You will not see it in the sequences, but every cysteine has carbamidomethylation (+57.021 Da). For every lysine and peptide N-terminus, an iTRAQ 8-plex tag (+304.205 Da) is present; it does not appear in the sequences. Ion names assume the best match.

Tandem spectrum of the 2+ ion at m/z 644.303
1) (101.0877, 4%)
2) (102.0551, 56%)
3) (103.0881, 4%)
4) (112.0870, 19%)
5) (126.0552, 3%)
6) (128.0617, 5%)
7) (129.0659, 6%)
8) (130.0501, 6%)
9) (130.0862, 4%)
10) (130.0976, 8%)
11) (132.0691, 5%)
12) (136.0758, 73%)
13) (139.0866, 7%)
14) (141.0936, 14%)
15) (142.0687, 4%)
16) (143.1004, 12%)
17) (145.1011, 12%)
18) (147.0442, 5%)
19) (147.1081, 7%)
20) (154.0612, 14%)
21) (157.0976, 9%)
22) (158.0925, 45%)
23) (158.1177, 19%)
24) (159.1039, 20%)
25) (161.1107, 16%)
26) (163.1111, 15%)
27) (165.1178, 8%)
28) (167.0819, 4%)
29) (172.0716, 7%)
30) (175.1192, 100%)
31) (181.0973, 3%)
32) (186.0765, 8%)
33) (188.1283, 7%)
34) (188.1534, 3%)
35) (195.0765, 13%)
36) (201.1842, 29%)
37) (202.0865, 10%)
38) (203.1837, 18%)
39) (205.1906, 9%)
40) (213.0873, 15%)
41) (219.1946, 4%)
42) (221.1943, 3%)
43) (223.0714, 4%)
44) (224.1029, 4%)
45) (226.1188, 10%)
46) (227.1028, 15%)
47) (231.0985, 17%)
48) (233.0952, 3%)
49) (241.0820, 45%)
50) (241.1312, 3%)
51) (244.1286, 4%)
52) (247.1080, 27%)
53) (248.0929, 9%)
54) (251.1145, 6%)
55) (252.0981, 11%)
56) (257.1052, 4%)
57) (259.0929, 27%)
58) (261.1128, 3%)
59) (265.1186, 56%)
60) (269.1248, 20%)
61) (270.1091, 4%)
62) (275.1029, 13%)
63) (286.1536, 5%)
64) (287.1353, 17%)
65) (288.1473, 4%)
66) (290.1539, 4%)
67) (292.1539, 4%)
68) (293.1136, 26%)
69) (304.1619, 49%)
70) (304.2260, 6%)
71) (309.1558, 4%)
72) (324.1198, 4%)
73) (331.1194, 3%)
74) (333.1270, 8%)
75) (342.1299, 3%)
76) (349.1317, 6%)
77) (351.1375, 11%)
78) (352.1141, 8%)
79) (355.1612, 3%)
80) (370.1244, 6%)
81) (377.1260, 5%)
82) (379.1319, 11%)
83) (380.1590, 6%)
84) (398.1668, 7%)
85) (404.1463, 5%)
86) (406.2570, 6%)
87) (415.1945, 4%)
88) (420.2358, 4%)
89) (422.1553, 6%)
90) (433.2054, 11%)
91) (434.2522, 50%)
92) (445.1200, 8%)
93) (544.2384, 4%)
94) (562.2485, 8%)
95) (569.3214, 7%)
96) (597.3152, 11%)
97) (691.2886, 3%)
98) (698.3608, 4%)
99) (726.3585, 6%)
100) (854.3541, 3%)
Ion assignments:
mz,ion
175.12,y1
304.16,y2
433.21,y3
562.25,y4
691.29,y5
854.35,y6
434.25,b1
597.32,b2
726.36,b3
158.09,y1-NH3
286.15,y2-H2O
287.14,y2-NH3
415.19,y3-H2O
544.24,y4-H2O
406.26,a1
569.32,a2
698.36,a3
404.15,int. YEE-H2O
422.16,int. YEE
102.06,E immonium
112.09,R-NH3 immonium
136.08,Y immonium
Candidate: EYEEEER (0.99)
Modifications: only the fixed ones
Chemical formula: C47[13C]7H82N13[15N]O22
Calculated mass: 1286.5933 Da
Bond coverage: 6 of 6
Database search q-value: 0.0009
From protein: Hsp90 co-chaperone Cdc37 (Cdc37, Q63692)
Measured neutral mass: 1286.591 Da
Order taken from the database: none

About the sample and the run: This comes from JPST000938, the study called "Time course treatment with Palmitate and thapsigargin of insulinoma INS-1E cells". Species of origin: Rattus rattus. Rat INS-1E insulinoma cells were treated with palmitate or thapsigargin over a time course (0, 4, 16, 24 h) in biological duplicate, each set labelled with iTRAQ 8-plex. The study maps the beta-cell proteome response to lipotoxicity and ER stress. Conditions of this sample: material: INS-1E insulinoma cells; strain: INS-1E. Proteolytic enzyme: trypsin. Instrument = LTQ Orbitrap Velos; fragmentation = HCD.